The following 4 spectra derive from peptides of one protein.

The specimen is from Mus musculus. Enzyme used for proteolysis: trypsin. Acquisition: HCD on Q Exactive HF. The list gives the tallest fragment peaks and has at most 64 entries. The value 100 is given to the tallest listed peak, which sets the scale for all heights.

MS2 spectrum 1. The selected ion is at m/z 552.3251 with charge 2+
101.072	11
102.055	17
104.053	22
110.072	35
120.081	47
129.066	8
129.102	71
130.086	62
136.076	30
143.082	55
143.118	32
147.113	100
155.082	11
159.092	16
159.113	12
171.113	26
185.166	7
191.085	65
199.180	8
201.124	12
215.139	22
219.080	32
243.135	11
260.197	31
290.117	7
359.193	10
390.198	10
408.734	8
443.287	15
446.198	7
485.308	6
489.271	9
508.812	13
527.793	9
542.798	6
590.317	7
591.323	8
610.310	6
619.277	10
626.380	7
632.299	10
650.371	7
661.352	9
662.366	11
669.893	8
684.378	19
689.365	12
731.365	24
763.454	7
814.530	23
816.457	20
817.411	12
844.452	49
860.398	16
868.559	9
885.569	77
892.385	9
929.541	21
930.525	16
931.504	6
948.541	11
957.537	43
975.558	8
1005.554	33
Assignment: SMAWRVLLK
P(correct): 0.99
Ion assignments:
101.072	11	unassigned
102.055	17	unassigned
104.053	22	imm M
110.072	35	unassigned
120.081	47	unassigned
129.066	8	unassigned
129.102	71	y1-H2O
130.086	62	y1-NH3
136.076	30	unassigned
143.082	55	unassigned
143.118	32	unassigned
147.113	100	y1
155.082	11	unassigned
159.092	16	imm W
159.113	12	unassigned
171.113	26	unassigned
185.166	7	unassigned
191.085	65	a2
199.180	8	unassigned
201.124	12	unassigned
215.139	22	unassigned
219.080	32	b2
243.135	11	unassigned
260.197	31	y2
290.117	7	b3
359.193	10	unassigned
390.198	10	unassigned
408.734	8	unassigned
443.287	15	y7++
446.198	7	unassigned
485.308	6	unassigned
489.271	9	unassigned
508.812	13	y8++
527.793	9	unassigned
542.798	6	unassigned
590.317	7	unassigned
591.323	8	unassigned
610.310	6	unassigned
619.277	10	unassigned
626.380	7	unassigned
632.299	10	b5
650.371	7	unassigned
661.352	9	unassigned
662.366	11	unassigned
669.893	8	unassigned
684.378	19	unassigned
689.365	12	unassigned
731.365	24	b6
763.454	7	unassigned
814.530	23	y6
816.457	20	a7
817.411	12	unassigned
844.452	49	b7
860.398	16	unassigned
868.559	9	unassigned
885.569	77	y7
892.385	9	unassigned
929.541	21	a8
930.525	16	unassigned
931.504	6	unassigned
948.541	11	unassigned
957.537	43	b8
975.558	8	unassigned
1005.554	33	unassigned

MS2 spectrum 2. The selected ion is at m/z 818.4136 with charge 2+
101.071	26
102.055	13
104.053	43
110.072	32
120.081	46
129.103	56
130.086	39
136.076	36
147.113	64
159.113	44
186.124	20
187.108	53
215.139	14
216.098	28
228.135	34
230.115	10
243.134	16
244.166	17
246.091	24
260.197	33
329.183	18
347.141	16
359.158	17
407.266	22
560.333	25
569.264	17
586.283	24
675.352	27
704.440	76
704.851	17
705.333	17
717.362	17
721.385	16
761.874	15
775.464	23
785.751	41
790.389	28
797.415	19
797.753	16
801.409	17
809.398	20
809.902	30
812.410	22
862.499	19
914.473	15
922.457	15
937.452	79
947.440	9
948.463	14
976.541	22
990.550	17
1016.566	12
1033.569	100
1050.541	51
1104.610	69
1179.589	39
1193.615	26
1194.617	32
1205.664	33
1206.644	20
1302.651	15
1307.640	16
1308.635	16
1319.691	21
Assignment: LNTQEIFDDWARK
P(correct): 0.99
Ion assignments:
101.071	26	imm Q
102.055	13	imm E
104.053	43	unassigned
110.072	32	unassigned
120.081	46	imm F
129.103	56	y1-H2O
130.086	39	y1-NH3
136.076	36	unassigned
147.113	64	y1
159.113	44	unassigned
186.124	20	unassigned
187.108	53	unassigned
215.139	14	unassigned
216.098	28	unassigned
228.135	34	b2
230.115	10	unassigned
243.134	16	unassigned
244.166	17	unassigned
246.091	24	unassigned
260.197	33	unassigned
329.183	18	b3
347.141	16	unassigned
359.158	17	int. TQE
407.266	22	unassigned
560.333	25	y4
569.264	17	b5-NH3
586.283	24	b5
675.352	27	y5
704.440	76	unassigned
704.851	17	y11++
705.333	17	unassigned
717.362	17	unassigned
721.385	16	unassigned
761.874	15	y12++
775.464	23	unassigned
785.751	41	unassigned
790.389	28	y6
797.415	19	unassigned
797.753	16	unassigned
801.409	17	unassigned
809.398	20	precursor-H2O++
809.902	30	precursor-NH3++
812.410	22	unassigned
862.499	19	unassigned
914.473	15	unassigned
922.457	15	unassigned
937.452	79	y7
947.440	9	unassigned
948.463	14	unassigned
976.541	22	unassigned
990.550	17	unassigned
1016.566	12	unassigned
1033.569	100	unassigned
1050.541	51	y8
1104.610	69	unassigned
1179.589	39	y9
1193.615	26	unassigned
1194.617	32	unassigned
1205.664	33	unassigned
1206.644	20	unassigned
1302.651	15	unassigned
1307.640	16	y10
1308.635	16	y10 isotope
1319.691	21	unassigned

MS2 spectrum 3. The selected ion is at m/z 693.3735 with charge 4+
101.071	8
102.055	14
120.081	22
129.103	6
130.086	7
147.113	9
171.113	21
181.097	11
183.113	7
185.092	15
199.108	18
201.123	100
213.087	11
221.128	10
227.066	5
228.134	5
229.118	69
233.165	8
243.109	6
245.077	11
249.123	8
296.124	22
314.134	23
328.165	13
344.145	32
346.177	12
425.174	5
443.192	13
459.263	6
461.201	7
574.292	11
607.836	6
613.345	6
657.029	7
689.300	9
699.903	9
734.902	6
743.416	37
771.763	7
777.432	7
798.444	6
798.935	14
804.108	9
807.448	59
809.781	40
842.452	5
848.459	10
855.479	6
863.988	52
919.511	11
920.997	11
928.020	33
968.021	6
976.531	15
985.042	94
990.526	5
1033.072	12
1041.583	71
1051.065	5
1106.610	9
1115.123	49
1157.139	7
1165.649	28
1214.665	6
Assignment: VEDPTFLNQLQSGVNRWIREIQK
P(correct): 0.99
Ion assignments:
101.071	8	imm Q
102.055	14	imm E
120.081	22	imm F
129.103	6	y1-H2O
130.086	7	y1-NH3
147.113	9	y1
171.113	21	int. PT-CO
181.097	11	int. PT-H2O
183.113	7	unassigned
185.092	15	int. DP-CO
199.108	18	int. PT
201.123	100	a2
213.087	11	int. DP
221.128	10	int. TF-CO
227.066	5	int. ED-H2O
228.134	5	int. LN
229.118	69	b2
233.165	8	unassigned
243.109	6	int. NQ
245.077	11	int. ED
249.123	8	int. TF
296.124	22	int. DPT-H2O
314.134	23	int. DPT
328.165	13	int. PTF-H2O
344.145	32	b3
346.177	12	int. PTF
425.174	5	unassigned
443.192	13	unassigned
459.263	6	int. PTFL
461.201	7	int. DPTF
574.292	11	unassigned
607.836	6	unassigned
613.345	6	y9-NH3++
657.029	7	y16+++
689.300	9	unassigned
699.903	9	y11++
734.902	6	y12-NH3++
743.416	37	y12++
771.763	7	unassigned
777.432	7	y19+++
798.444	6	y13-H2O++
798.935	14	y13-NH3++
804.108	9	unassigned
807.448	59	y13++
809.781	40	y20+++
842.452	5	unassigned
848.459	10	unassigned
855.479	6	y14-NH3++
863.988	52	y14++
919.511	11	y15-NH3++
920.997	11	unassigned
928.020	33	y15++
968.021	6	unassigned
976.531	15	y16-NH3++
985.042	94	y16++
990.526	5	unassigned
1033.072	12	y17-NH3++
1041.583	71	y17++
1051.065	5	unassigned
1106.610	9	y18-NH3++
1115.123	49	y18++
1157.139	7	unassigned
1165.649	28	y19++
1214.665	6	unassigned

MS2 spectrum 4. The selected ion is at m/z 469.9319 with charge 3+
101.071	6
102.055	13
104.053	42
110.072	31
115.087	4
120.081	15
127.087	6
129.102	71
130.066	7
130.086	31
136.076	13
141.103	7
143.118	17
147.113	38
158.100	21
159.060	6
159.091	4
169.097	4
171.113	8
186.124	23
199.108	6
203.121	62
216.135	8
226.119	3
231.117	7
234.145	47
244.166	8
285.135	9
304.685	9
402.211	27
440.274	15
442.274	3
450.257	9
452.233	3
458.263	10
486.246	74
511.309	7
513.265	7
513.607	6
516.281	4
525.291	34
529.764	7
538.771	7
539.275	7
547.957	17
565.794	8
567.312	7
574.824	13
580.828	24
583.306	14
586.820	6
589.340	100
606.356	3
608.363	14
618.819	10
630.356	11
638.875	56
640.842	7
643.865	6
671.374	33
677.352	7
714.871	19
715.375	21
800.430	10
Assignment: MVWRINPAHRK
P(correct): 0.99
Ion assignments:
101.071	6	unassigned
102.055	13	unassigned
104.053	42	imm M
110.072	31	imm H
115.087	4	unassigned
120.081	15	unassigned
127.087	6	unassigned
129.102	71	y1-H2O
130.066	7	unassigned
130.086	31	y1-NH3
136.076	13	unassigned
141.103	7	int. PA-CO
143.118	17	unassigned
147.113	38	y1
158.100	21	unassigned
159.060	6	unassigned
159.091	4	imm W
169.097	4	int. PA
171.113	8	unassigned
186.124	23	unassigned
199.108	6	unassigned
203.121	62	a2
216.135	8	unassigned
226.119	3	unassigned
231.117	7	b2
234.145	47	unassigned
244.166	8	unassigned
285.135	9	unassigned
304.685	9	y5++
402.211	27	unassigned
440.274	15	y3
442.274	3	unassigned
450.257	9	unassigned
452.233	3	unassigned
458.263	10	unassigned
486.246	74	unassigned
511.309	7	y4
513.265	7	unassigned
513.607	6	unassigned
516.281	4	unassigned
525.291	34	unassigned
529.764	7	unassigned
538.771	7	unassigned
539.275	7	unassigned
547.957	17	unassigned
565.794	8	unassigned
567.312	7	unassigned
574.824	13	unassigned
580.828	24	y9-NH3++
583.306	14	unassigned
586.820	6	unassigned
589.340	100	y9++
606.356	3	unassigned
608.363	14	y5
618.819	10	unassigned
630.356	11	y10-NH3++
638.875	56	y10++
640.842	7	unassigned
643.865	6	unassigned
671.374	33	unassigned
677.352	7	unassigned
714.871	19	unassigned
715.375	21	unassigned
800.430	10	b6

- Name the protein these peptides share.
  Cytoplasmic dynein 1 heavy chain 1 (Dync1h1, Q9JHU4).